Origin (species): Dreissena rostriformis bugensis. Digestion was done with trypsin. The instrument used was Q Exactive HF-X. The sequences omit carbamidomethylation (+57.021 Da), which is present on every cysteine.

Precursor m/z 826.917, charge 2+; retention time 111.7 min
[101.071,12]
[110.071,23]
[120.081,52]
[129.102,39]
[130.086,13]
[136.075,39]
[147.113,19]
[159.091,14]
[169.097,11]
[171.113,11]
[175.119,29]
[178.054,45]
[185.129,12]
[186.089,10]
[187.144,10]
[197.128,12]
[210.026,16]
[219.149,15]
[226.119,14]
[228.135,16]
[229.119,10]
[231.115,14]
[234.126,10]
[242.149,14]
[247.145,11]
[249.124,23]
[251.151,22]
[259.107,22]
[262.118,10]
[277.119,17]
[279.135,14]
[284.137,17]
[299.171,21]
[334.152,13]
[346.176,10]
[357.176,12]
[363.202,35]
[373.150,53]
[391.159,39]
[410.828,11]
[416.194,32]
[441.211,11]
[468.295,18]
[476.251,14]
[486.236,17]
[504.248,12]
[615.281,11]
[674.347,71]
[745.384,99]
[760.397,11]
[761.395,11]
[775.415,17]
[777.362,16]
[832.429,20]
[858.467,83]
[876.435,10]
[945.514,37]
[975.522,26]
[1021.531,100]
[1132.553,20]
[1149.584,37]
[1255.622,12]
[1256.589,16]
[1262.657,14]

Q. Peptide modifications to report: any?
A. None to report.

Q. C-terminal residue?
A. That is arginine (R).

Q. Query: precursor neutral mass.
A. From (m/z − 1.00728) × 2 we get 1651.819 Da.

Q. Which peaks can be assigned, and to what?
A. 101.071: Q immonium | 120.081: F immonium | 136.075: Y immonium | 169.097: internal-AP | 175.119: y1 | 185.129: internal-IA | 197.128: internal-PV | 228.135: internal-NL | 234.126: internal-FN-CO | 242.149: internal-LQ | 249.124: a2 | 259.107: b2-H2O | 262.118: internal-FN | 277.119: b2 | 346.176: y3-NH3 | 363.202: y3 | 373.150: b3-H2O | 391.159: b3 | 476.251: a4 | 486.236: b4-H2O | 504.248: b4 | 615.281: b5-NH3 | 674.347: y6 | 745.384: y7 | 777.362: b6-H2O | 858.467: y8 | 1021.531: y9 | 1132.553: y10-NH3 | 1149.584: y10 | 1262.657: y11

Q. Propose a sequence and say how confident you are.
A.
#1 EFNLQYIAPVDSTR - very high, 99%

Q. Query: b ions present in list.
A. b2, b3 and b4.

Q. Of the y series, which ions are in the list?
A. y1, y3, y6, y7, y8, y9, y10 and y11.

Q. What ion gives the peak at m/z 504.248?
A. At m/z 504.248: b4, corresponding to the first 4 residues (EFNL), charge 1+.